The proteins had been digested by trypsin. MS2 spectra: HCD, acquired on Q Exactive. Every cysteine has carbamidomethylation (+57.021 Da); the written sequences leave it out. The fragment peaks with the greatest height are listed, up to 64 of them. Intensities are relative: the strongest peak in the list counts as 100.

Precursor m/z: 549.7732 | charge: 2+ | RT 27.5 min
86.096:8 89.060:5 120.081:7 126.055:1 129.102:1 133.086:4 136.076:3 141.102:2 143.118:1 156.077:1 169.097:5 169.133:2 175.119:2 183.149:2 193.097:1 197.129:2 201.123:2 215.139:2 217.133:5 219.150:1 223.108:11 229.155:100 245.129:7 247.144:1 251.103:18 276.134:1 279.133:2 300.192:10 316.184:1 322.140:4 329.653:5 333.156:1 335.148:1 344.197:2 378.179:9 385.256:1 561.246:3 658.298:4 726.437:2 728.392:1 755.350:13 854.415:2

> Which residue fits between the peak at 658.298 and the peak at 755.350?
Gap 97.052: proline (P), residue mass 97.053.

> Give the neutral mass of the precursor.
Computed: 1097.532 Da. Method: (m/z − 1.00728) × 2.

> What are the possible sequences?
FPVPPPECR 99%

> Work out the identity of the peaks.
175.119 is y1; 335.148 is y2; 561.246 is y4; 658.298 is y5; 329.653 is y5^2; 755.350 is y6; 378.179 is y6^2; 854.415 is y7; 245.129 is b2; 344.197 is b3; 217.133 is a2; 120.081 is immonium F